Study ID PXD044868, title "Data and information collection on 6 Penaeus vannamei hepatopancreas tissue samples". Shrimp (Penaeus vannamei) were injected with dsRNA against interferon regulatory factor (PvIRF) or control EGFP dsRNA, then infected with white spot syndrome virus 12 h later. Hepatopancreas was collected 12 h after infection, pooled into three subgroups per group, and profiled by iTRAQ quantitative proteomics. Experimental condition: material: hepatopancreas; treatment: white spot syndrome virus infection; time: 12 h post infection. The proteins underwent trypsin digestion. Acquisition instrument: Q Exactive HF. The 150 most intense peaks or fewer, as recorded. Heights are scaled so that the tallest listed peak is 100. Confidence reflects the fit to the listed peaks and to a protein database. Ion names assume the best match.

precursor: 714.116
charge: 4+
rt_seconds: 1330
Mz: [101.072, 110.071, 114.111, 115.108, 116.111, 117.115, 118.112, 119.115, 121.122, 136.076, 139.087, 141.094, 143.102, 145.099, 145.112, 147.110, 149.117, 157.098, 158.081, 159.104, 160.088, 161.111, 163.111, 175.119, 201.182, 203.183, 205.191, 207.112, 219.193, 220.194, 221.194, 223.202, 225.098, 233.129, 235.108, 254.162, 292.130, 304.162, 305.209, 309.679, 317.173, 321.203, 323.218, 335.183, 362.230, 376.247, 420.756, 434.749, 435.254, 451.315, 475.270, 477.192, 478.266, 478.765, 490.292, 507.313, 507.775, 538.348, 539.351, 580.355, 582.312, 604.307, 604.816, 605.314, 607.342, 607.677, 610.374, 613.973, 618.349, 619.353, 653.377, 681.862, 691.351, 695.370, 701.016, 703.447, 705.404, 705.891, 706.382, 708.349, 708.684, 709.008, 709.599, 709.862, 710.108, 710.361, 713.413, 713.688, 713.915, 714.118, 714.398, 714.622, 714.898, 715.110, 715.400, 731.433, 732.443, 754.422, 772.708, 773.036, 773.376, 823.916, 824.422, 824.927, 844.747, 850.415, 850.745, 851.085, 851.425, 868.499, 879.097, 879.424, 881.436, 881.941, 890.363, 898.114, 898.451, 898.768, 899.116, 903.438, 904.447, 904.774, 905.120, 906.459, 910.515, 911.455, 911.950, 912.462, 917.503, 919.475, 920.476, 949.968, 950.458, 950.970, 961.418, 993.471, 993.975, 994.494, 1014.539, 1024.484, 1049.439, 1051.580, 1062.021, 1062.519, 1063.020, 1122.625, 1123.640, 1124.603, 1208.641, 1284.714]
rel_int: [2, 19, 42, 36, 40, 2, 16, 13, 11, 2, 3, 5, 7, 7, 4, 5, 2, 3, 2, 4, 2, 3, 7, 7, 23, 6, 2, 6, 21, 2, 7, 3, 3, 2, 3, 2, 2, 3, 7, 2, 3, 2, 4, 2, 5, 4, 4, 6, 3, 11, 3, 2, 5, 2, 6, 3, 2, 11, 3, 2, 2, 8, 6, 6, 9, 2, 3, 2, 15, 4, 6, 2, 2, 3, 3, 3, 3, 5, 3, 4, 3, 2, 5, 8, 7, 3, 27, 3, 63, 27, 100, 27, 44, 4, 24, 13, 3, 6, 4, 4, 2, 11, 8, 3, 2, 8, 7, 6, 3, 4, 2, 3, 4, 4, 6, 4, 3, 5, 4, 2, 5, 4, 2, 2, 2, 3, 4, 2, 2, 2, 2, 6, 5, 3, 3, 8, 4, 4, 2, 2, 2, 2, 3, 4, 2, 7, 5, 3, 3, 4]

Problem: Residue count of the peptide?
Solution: 19 residues.

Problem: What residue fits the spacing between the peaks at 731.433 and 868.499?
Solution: The separation is 137.066, consistent with histidine (H) at residue mass 137.059.

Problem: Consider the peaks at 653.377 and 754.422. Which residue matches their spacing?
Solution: Peak-to-peak difference 101.045; matches threonine (T), residue mass 101.048.

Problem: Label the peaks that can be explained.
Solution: imm(Q) = 101.072 | imm(H) = 110.071 | reporter = 114.111 | reporter = 115.108 | reporter = 116.111 | reporter = 117.115 | reporter = 118.112 | reporter = 119.115 | reporter = 121.122 | imm(Y) = 136.076 | b1 = 362.230 | b5²⁺ = 434.749 | b5²⁺+i = 435.254 | y1 = 451.315 | b6²⁺ = 478.266 | b6²⁺+i = 478.765 | b2 = 490.292 | y6²⁺ = 507.775 | y2 = 538.348 | y2+i = 539.351 | b8²⁺ = 604.307 | b13³⁺ = 613.973 | b3 = 618.349 | b3+i = 619.353 | y3 = 653.377 | y15³⁺ = 708.349 | y15³⁺+i = 708.684 | parent-H2O⁴⁺ = 709.599 | parent-NH3⁴⁺ = 709.862 | parent-NH3⁴⁺+i = 710.108 | parent-NH3⁴⁺+2i = 710.361 | parent⁴⁺ = 714.118 | b4 = 731.433 | b4+i = 732.443 | y4 = 754.422 | b17³⁺ = 772.708 | b17³⁺+i = 773.036 | b17³⁺+2i = 773.376 | y11²⁺ = 823.916 | y11²⁺+i = 824.422 | y11²⁺+2i = 824.927 | b5 = 868.499 | y12²⁺ = 881.436 | y12²⁺+i = 881.941 | b13-H2O²⁺ = 911.455 | b13-NH3²⁺ = 911.950 | y5 = 917.503 | y13²⁺ = 949.968 | y14²⁺ = 993.471 | y14²⁺+i = 993.975 | y6 = 1014.539 | y15²⁺ = 1062.021 | y15²⁺+i = 1062.519 | y15²⁺+2i = 1063.020

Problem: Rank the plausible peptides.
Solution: (itraq8)-GQQIHSHDYREPSPYTDSK(itraq8) [0.99]

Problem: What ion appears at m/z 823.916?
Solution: m/z: 823.916 | Ion: y11²⁺ | Description: the last 11 residues (YREPSPYTDSK), charge 2+

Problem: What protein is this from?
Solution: Flavin-containing monooxygenase (C7M84_019805, A0A3R7NN17), residues 174 to 192.